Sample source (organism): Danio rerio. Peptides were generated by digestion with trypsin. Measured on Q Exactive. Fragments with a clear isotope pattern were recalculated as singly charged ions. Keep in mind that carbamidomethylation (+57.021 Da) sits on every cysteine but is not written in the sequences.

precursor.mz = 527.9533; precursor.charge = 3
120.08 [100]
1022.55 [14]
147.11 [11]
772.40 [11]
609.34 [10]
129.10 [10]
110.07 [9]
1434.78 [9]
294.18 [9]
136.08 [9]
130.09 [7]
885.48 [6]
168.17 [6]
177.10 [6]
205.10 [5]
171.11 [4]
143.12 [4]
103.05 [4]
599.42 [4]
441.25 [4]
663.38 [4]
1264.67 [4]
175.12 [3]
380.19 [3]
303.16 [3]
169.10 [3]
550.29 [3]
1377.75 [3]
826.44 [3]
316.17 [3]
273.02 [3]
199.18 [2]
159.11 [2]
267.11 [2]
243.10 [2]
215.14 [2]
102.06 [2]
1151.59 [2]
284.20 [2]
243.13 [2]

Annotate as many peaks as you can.
147.11 y1; 294.18 y2; 441.25 y3; 609.34 y5; 772.40 y6; 885.48 y7; 1022.55 y8; 1151.59 y9; 1264.67 y10; 1377.75 y11; 1434.78 y12; 205.10 b2; 129.10 y1-H2O; 130.09 y1-NH3; 177.10 a2; 143.12 int. GI-CO; 169.10 int. PA; 171.11 int. GI; 215.14 int. LE-CO; 243.13 int. LE; 267.11 int. EH; 284.20 int. GIL; 316.17 int. PAF; 380.19 int. LEH; 102.06 immonium E; 110.07 immonium H; 120.08 immonium F; 136.08 immonium Y

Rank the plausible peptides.
FGILEHIYPAFFK
Reliability: 99%

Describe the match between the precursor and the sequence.
Since the calculated m/z is 527.9537, the error works out to -0.7 ppm.

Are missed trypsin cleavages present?
None.